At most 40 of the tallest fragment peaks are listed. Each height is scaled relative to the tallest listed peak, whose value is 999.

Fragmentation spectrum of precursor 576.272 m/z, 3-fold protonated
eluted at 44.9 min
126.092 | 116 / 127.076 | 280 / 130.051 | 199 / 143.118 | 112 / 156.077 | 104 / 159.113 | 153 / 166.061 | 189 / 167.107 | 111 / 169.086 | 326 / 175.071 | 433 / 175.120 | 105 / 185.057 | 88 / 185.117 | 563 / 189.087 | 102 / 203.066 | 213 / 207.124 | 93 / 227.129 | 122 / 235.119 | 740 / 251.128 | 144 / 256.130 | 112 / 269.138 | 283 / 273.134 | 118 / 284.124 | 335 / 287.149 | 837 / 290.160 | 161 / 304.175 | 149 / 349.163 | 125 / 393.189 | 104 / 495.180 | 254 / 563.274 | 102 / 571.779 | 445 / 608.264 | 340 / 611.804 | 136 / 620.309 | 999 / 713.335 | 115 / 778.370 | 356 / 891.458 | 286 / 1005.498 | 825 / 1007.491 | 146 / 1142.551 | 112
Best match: DSVADPHNLK[Acetyl]IC[Carbamidomethyl]C[Carbamidomethyl]R (99%)
Modified residues: acetylation on K10, carbamidomethylation on C12 and carbamidomethylation on C13
Calculated mass: 1725.7927 Da
Explained intensity: 59%
Observed mass: 1725.794 Da
Peak identities: [(126.092, "K(ac)-NH3 immonium"), (143.118, "K(ac) immonium"), (175.071, "a2"), (175.120, "y1"), (185.057, "b2-H2O"), (203.066, "b2"), (207.124, "internal PH-CO"), (235.119, "internal PH"), (284.124, "b3-H2O"), (349.163, "internal PHN"), (495.180, "y3"), (563.274, "y8-NH3++"), (571.779, "y8++"), (608.264, "y4"), (620.309, "y9++"), (713.335, "y11++"), (778.370, "y5"), (891.458, "y6"), (1005.498, "y7"), (1142.551, "y8")]

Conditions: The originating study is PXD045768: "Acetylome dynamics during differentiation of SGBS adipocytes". The sample was obtained from Homo sapiens. Sample details: strain: SGBS; material: differentiating adipocytes (cells); treatment: adipogenic differentiation; extract: acetyl-lysine immunoaffinity enriched peptides. The sample was digested using trypsin. Mass spectrometer used: Q Exactive HF.